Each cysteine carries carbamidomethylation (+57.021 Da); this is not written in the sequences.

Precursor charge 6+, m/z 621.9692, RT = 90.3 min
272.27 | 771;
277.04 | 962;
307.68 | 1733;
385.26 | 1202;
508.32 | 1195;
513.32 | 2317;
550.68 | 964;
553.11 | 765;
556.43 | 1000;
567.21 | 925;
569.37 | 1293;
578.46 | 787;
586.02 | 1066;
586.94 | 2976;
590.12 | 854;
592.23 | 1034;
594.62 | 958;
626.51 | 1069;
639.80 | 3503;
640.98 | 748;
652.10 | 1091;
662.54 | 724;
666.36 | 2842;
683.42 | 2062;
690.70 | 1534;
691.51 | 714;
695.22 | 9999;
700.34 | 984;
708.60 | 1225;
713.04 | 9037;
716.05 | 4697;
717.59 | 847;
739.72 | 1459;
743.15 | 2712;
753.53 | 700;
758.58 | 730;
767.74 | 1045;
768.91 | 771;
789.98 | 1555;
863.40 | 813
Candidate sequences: unassigned

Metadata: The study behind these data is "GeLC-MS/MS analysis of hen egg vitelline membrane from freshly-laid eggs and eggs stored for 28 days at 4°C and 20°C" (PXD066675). Sample source (organism): Gallus gallus. Recorded for this sample: strain: Lohmann Tradition laying hens; material: egg vitelline membrane; time: 28 days storage; treatment: storage at 4 °C. Cleavage enzyme: trypsin. Measurements were performed with LTQ Orbitrap Velos as the instrument. MS2 resolution: low (0.5 m/z tolerance).